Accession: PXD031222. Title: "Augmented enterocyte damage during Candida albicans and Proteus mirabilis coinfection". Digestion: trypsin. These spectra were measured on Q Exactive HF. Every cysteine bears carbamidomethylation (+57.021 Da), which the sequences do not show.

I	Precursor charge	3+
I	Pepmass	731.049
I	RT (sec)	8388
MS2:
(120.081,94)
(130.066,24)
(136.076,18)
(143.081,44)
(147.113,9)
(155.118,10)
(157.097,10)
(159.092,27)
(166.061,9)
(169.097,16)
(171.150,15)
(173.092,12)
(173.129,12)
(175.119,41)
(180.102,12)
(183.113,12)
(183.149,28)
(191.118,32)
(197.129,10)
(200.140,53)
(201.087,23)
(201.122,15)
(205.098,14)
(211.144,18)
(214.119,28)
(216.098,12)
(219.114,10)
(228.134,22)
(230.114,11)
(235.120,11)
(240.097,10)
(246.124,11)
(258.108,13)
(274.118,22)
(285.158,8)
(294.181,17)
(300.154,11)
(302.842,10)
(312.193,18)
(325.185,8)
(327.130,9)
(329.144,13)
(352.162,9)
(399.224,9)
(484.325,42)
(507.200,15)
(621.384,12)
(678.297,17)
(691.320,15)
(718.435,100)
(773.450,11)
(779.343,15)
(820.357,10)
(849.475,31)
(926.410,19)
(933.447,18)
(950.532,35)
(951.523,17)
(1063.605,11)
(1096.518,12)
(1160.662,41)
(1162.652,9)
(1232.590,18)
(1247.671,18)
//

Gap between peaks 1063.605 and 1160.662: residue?
The two peaks differ by 97.057; this matches proline (P), residue mass 97.053.

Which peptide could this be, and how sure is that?
AAAEQSWSLSPLTMPHPLVR (prob. 99%)

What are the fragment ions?
b2 at 143.08, immonium W at 159.09, y1 at 175.12, b3 at 214.12, internal PLT-H2O at 294.18, internal PLT at 312.19, internal AEQ at 329.14, internal SPLT at 399.22, y4 at 484.33, y5 at 621.38, y6 at 718.44, y7 at 849.48, y8 at 950.53, y9 at 1063.61, y10 at 1160.66

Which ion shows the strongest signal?
m/z 718.435, ion y6, the last 6 residues (PHPLVR), charge 1+.